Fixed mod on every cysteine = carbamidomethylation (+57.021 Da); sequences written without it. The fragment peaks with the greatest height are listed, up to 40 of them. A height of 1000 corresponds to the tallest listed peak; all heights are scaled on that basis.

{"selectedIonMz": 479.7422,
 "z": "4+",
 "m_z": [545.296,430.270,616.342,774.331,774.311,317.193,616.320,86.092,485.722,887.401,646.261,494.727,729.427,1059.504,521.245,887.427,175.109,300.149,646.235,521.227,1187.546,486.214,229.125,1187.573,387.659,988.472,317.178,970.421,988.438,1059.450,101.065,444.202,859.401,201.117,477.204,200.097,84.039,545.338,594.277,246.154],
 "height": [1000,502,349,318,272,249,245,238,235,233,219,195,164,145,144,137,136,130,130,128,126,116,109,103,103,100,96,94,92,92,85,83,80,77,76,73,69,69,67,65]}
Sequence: CDRVDQLTAQLADLAAR [near certain]
Mods: only the fixed ones; Share of listed intensity explained: 64%; Cleavages seen: 11 of 16; Organism: Homo sapiens
Annotated peaks: 545.296: y5, 430.270: y4, 616.342: y6, 774.311: b6, 317.193: y3, 485.722: b8-H2O^2+, 887.401: b7, 646.261: b5, 494.727: b8^2+, 729.427: y7, 1059.504: b9, 521.245: b9-H2O^2+, 1187.546: b10, 486.214: b8-NH3^2+, 387.659: b6^2+, 988.438: b8, 444.202: b7^2+, 859.401: a7, 594.277: b10^2+, 246.154: y2

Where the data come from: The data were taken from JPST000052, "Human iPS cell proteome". Source species: Homo sapiens. Proteome profiling of a human induced pluripotent stem cell line by one-shot nano LC-MS/MS using meter-scale monolithic silica capillary columns. The study assesses the depth and speed of single-run proteome analysis rather than comparing biological conditions. Sample details: strain: 201B7 (induced pluripotent stem cell line); material: cells. The proteins had been digested by trypsin. Spectra were acquired on TripleTOF 5600.